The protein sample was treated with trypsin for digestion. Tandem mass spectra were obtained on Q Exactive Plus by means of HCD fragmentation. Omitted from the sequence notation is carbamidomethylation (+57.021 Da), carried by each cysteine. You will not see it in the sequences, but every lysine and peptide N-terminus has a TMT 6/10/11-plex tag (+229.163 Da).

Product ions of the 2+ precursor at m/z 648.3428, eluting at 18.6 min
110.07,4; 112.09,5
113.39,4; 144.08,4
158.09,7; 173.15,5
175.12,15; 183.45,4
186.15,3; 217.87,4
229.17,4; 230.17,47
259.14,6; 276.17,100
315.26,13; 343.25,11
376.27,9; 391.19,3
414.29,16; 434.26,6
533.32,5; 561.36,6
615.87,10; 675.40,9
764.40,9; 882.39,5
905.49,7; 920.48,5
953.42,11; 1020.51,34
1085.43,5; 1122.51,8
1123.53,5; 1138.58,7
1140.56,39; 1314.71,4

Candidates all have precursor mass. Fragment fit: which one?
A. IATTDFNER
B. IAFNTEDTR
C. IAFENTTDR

(B)
Looking at matched b and y ions, we get 5 for A, 11 for B and 8 for C.

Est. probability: 0.99
Assigned peaks:
| m/z | ion |
|---|---|
| 112.09 | immonium R-NH3 |
| 158.09 | y1-NH3 |
| 175.12 | y1 |
| 230.17 | cleaved tag |
| 259.14 | y2-NH3 |
| 276.17 | y2 |
| 315.26 | a1 |
| 343.25 | b1 |
| 391.19 | y3 |
| 414.29 | b2 |
| 561.36 | b3 |
| 675.40 | b4 |
| 882.39 | y7 |
| 905.49 | b6 |
| 953.42 | y8 |
| 1020.51 | b7 |